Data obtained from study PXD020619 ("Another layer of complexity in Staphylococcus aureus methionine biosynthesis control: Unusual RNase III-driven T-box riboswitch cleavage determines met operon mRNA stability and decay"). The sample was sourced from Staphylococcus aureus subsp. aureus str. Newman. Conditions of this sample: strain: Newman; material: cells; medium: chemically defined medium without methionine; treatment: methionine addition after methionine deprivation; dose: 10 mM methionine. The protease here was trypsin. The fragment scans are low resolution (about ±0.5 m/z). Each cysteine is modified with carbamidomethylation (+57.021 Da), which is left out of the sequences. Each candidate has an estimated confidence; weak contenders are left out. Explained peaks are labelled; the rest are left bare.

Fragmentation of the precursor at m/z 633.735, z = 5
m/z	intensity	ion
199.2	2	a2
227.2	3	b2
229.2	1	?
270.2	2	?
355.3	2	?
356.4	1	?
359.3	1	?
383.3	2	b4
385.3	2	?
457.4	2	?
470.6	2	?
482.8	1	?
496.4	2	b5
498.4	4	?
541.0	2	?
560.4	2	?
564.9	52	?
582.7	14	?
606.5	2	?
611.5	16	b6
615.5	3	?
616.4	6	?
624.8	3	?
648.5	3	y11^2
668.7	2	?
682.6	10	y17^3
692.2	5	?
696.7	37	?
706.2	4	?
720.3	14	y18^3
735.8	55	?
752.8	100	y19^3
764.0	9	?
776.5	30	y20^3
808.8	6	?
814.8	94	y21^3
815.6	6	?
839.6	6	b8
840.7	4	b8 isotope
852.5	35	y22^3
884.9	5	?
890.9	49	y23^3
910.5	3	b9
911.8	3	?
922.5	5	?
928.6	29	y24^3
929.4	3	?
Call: IIGVLDIDAPITDRFDDNDKEHLEAIVK [almost certain]
Modifications: none
Share of listed intensity explained: 63%
Backbone bonds with an ion: 10 of 27
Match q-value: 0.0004
Residues the ladder does not order: G3-V4, T12-D17, N18-K28